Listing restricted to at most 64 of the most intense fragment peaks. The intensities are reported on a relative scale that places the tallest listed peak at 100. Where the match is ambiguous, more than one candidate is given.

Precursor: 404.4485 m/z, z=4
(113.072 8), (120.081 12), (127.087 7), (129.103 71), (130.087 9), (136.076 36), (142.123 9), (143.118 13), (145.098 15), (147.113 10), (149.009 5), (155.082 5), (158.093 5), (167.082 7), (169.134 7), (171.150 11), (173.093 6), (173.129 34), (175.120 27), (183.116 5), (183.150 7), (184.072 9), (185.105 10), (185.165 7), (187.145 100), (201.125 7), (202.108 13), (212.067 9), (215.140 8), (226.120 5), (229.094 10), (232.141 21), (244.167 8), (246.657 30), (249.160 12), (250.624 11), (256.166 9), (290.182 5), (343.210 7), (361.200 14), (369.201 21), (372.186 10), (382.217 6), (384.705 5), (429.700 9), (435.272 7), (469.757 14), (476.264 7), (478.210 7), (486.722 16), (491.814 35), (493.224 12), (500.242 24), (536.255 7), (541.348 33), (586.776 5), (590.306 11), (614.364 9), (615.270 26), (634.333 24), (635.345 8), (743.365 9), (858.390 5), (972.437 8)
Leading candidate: TINNTVNDKDMHGR
Estimated confidence: 0.99
Modified residues: none | Formula: C64H107N23O24S | Calculated monoisotopic mass: 1613.7580 Da | Explained intensity: 36% | Backbone bonds with an ion: 11 of 13 | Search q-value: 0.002 | Precursor neutral mass: 1613.765 Da | Termini: one end was not made by the enzyme | Residues whose order the peaks leave open: T1-I2
Identified fragments:
ion	m/z
y1-NH3	158.093
y1	175.120
y3²⁺	185.105
a2	187.145
b2	215.140
y2	232.141
y4²⁺	250.624
y3	369.201
y6²⁺	372.186
y7²⁺	429.700
y8-NH3²⁺	478.210
y8²⁺	486.722
y4	500.242
y9²⁺	536.255
y10²⁺	586.776
y5	615.270
y6	743.365
y7	858.390
y8	972.437

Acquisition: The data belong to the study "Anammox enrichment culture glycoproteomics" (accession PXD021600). Organisms in this study: Candidatus Kuenenia stuttgartensis and Candidatus Brocadia sapporoensis. Bead-beating lysis, TCA precipitation, reduction/alkylation, trypsin digestion, HLB desalting, optional ZIC glycopeptide enrichment or in-gel digestion; nanoLC C18 on Q Exactive Plus, DDA top10 (MS2 17K or 140K resolution). Conditions of this sample: material: enrichment culture biomass. The proteins had been digested by trypsin. The technique used to fragment the peptides was HCD.